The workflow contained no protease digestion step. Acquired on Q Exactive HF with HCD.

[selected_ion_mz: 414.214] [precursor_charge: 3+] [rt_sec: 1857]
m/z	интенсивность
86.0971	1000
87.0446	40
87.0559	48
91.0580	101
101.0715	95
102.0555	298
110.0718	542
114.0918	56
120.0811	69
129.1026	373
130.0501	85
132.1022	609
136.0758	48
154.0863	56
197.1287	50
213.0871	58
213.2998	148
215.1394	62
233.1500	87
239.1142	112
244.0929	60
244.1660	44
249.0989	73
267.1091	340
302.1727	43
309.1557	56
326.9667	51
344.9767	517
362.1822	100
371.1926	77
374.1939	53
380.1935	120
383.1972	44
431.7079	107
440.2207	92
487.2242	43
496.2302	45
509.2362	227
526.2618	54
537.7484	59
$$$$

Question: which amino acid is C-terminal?
Residue: leucine or isoleucine (L/I).

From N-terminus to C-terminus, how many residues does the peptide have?
Length: 10 residues.

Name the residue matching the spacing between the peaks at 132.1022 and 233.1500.
The gap comes to 101.0478. The residue that fits is threonine (T), residue mass 101.0477.

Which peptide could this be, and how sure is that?
- HELEKQNETL, 99%

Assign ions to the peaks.
m/z 86.0971: immonium L/I
m/z 87.0559: immonium N
m/z 101.0715: immonium Q
m/z 102.0555: immonium E
m/z 110.0718: immonium H
m/z 114.0918: y1-H2O
m/z 132.1022: y1
m/z 215.1394: y2-H2O
m/z 233.1500: y2
m/z 239.1142: a2
m/z 244.0929: int(NE)
m/z 249.0989: b2-H2O
m/z 267.1091: b2
m/z 362.1822: b3-H2O
m/z 374.1939: b6-H2O++
m/z 380.1935: b3
m/z 383.1972: b6++
m/z 431.7079: b7-NH3++
m/z 440.2207: b7++
m/z 496.2302: b8-NH3++
m/z 509.2362: b4